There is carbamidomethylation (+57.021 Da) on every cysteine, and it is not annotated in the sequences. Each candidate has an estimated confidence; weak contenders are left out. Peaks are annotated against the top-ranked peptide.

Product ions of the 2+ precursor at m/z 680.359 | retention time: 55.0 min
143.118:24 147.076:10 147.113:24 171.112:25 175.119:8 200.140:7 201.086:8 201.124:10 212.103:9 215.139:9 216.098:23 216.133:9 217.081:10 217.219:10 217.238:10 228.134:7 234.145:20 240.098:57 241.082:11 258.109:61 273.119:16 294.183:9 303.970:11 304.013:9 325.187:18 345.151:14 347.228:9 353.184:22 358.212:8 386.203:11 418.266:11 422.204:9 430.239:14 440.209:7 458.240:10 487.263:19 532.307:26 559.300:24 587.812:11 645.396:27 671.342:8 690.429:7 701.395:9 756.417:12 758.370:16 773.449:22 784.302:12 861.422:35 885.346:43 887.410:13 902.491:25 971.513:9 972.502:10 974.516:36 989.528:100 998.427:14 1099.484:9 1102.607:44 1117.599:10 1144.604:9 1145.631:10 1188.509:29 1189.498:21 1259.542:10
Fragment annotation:
  147.113 y1
  234.145 y2
  347.228 y3
  418.266 y4
  532.307 y5
  645.396 y6
  773.449 y7
  902.491 y8
  989.528 y9
  1102.607 y10
  258.109 b2
  216.133 y2-H2O
  756.417 y7-NH3
  971.513 y9-H2O
  972.502 y9-NH3
  240.098 b2-H2O
  241.082 b2-NH3
  353.184 b3-H2O
  440.209 b4-H2O
  200.140 int LN-CO
  201.124 int IS
  217.081 int SE
  228.134 int LN
Peptide matches:
#1 EQISEQLNALSK (prob. 99%)
Chemical formula: C57H98N16O22 | Calculated mass: 1358.7042 Da | Bond coverage: 10 of 11 | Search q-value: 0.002 | Protein match: Microtubule actin crosslinking factor 1 (MACF1, A0AAA9T0L5) | Protein positions: 1537-1548 | Species: Bos taurus | Neutral mass: 1358.703 Da
Probable co-eluting peptide: NTGIICTIGPASR/2 at m/z 680.36, with y1 175.119, b2 216.098, b3 273.119, b4 386.203, y4 430.239, y5 487.263, y7 701.395, y8 861.422

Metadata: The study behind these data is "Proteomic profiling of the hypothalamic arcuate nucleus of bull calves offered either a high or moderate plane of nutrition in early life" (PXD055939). The sample was taken from Bos taurus. Sample details: material: hypothalamic arcuate nucleus. Peptides were generated by digestion with trypsin. Instrument: Q Exactive HF; fragmentation: HCD.